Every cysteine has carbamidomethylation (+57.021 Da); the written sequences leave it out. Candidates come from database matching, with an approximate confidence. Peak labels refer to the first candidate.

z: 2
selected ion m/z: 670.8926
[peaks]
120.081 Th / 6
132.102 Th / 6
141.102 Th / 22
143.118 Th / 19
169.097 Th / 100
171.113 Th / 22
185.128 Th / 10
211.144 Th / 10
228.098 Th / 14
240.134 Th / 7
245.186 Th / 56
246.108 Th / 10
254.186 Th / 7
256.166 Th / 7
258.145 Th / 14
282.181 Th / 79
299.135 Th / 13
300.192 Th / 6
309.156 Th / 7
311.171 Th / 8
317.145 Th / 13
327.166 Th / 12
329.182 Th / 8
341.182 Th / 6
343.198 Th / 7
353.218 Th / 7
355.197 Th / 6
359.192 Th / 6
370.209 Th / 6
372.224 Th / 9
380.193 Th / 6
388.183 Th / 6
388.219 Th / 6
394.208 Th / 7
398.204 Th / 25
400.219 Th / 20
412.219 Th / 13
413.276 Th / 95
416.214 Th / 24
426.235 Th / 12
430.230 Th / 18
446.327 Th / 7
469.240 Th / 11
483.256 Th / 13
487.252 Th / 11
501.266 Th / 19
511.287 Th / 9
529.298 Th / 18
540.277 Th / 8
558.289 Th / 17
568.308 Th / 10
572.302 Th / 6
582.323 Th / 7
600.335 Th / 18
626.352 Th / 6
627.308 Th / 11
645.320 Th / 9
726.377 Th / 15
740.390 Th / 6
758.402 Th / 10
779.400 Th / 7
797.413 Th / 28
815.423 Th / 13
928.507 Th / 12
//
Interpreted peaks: 413.28 = y4, 282.18 = int. IPA, 245.19 = y2, 797.41 = b10-H2O, 398.20 = b5-H2O, 416.21 = b5, 171.11 = b2, 143.12 = a2, 529.30 = b6, 600.34 = b7, 228.10 = int. SSA-H2O, 258.15 = b3, 815.42 = b10, 928.51 = b11, 327.17 = b4-H2O, 758.40 = b9, 246.11 = int. SSA, 511.29 = b6-H2O, 329.18 = int. ASGI, 256.17 = int. AIA, 343.20 = int. SAIA, 240.13 = b3-H2O, 582.32 = b7-H2O, 359.19 = int. SSAI, 132.10 = y1, 388.22 = a5, 355.20 = int. SGIP, 740.39 = b9-H2O
ID: AVSSAIAASGIPALL (confident, 99%)
Modifications: none
Calculated mass: 1339.7711 Da
Intensity explained: 54%
Backbone bonds with an ion: 10 of 14
From protein: Large ribosomal subunit protein uL4 (rpl-4, O02056)
Location: 122-136
Species: Caenorhabditis elegans
Neutral mass: 1339.771 Da
Order not fixed by the main ion series: A1-V2, S4-A5, A8-S9, P12-A13

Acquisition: The biological source of the sample is Caenorhabditis elegans. The proteins underwent chymotrypsin digestion.